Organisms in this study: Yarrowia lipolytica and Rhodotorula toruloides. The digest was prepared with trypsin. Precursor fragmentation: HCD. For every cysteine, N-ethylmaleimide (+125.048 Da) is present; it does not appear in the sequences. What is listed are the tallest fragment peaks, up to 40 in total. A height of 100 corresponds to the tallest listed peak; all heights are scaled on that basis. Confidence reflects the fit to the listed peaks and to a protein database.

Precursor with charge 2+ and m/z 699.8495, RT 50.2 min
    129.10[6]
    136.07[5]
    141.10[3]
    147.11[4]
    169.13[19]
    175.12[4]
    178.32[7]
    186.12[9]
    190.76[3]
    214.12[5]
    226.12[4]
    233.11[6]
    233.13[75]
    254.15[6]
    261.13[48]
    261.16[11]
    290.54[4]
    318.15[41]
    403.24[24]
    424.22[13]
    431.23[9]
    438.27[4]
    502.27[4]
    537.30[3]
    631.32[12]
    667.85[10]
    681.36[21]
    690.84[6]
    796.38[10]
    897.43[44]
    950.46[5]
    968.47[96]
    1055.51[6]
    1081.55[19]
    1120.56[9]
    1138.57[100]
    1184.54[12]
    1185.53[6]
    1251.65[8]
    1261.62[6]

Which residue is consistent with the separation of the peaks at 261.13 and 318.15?
Between the peaks lies a gap of 57.02, matching glycine (G), for which the residue mass is 57.02.

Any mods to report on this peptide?
Yes, the peptide is modified: oxidation on M1.

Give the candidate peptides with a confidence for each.
M[+15.9949]IGIATDGSLYNK
Probability: 99%
Also possible: none

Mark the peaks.
  129.10 y1-H2O
  136.07 imm(Y)
  147.11 y1
  233.13 a2
  254.15 b3-CH4SO
  261.13 b2
  261.16 y2
  318.15 b3
  403.24 a4
  424.22 y3
  431.23 b4
  438.27 b5-CH4SO
  502.27 b5
  537.30 y4
  667.85 precursor-CH4SO^2
  681.36 y6
  690.84 precursor-H2O^2
  796.38 y7
  897.43 y8
  950.46 y9-H2O
  968.47 y9
  1081.55 y10
  1120.56 y11-H2O
  1138.57 y11
  1251.65 y12

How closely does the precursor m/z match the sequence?
Calculated m/z: 699.8503; error: -1.2 ppm.

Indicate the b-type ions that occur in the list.
b2, b3, b4 and b5.